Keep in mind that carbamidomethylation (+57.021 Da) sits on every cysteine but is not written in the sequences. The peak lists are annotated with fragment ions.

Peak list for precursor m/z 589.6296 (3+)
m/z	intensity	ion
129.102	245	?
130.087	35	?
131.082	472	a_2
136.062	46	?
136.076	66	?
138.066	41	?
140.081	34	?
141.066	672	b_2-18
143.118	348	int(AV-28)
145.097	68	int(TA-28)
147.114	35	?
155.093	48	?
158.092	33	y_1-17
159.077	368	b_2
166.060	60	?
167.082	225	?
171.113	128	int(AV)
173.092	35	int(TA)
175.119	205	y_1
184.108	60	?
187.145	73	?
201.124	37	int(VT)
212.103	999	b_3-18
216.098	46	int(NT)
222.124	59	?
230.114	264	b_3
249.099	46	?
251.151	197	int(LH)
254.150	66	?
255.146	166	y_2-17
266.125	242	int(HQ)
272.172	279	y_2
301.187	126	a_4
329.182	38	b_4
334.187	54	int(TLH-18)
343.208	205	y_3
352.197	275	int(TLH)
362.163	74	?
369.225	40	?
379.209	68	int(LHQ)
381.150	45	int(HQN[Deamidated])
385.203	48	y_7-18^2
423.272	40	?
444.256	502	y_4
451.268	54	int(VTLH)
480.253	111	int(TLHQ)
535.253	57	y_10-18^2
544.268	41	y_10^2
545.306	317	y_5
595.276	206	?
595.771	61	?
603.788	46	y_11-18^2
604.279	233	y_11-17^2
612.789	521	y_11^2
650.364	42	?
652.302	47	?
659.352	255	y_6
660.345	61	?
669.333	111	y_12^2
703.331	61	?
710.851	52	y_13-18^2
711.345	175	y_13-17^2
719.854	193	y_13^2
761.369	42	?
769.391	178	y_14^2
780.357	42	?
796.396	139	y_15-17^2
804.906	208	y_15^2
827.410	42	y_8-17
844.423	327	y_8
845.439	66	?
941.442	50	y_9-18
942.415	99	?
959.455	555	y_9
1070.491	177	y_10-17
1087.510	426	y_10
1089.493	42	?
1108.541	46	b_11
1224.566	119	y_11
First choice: GTAVTLHQN[Deamidated]GQNTTAPR [99%]
PTMs: deamidation on N9; Calculated mass: 1765.8707 Da; Bond coverage: 14 of 16; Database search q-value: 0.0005; Protein match: Beta-lactamase family protein (CCNA_03603, A0A0H3CDJ1); Position in protein: 454-470

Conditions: The sample material stems from Caulobacter vibrioides. The peptides result from digestion with trypsin. Mass spectrometer: Q Exactive Plus. Fragmentation method: HCD.